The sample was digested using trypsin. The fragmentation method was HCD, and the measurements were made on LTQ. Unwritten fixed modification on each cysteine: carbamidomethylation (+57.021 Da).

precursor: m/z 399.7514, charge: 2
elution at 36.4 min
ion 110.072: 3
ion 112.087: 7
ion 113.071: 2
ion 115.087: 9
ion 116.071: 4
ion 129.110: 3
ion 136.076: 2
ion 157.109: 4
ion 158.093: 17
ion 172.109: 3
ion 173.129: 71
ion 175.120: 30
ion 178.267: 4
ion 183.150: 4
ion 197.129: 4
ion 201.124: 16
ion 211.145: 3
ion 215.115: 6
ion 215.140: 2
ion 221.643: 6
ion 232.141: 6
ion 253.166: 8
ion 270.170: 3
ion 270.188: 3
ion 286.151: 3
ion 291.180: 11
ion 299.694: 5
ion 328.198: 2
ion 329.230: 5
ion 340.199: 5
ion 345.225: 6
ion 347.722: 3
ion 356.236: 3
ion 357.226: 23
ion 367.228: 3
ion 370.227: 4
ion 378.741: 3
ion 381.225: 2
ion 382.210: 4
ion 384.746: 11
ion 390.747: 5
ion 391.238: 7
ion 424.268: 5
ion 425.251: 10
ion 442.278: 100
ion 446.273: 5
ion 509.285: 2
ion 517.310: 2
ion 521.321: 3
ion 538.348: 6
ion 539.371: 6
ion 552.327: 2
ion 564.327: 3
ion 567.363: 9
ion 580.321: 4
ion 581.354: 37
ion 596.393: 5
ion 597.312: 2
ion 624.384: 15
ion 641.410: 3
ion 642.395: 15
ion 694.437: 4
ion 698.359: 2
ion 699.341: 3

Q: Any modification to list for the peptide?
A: No, nothing to report.

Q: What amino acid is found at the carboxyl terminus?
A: R, arginine.

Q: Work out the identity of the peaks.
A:
175.120 → y1
232.141 → y2
345.225 → y3
442.278 → y4
221.643 → y4 2+
299.694 → y5 2+
356.236 → y6 2+
201.124 → b2
357.226 → b3
567.363 → b5
624.384 → b6
157.109 → y1-H2O
158.093 → y1-NH3
215.115 → y2-NH3
328.198 → y3-NH3
424.268 → y4-H2O
425.251 → y4-NH3
581.354 → y5-NH3
291.180 → y5-NH3 2+
694.437 → y6-NH3
347.722 → y6-NH3 2+
340.199 → b3-NH3
173.129 → a2
329.230 → a3
539.371 → a5
596.393 → a6
390.747 → prec-H2O 2+
391.238 → prec-NH3 2+
183.150 → int PL-CO
211.145 → int PL
112.087 → imm R-NH3

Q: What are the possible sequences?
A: SLRPLGR
Match confidence: confident, 99%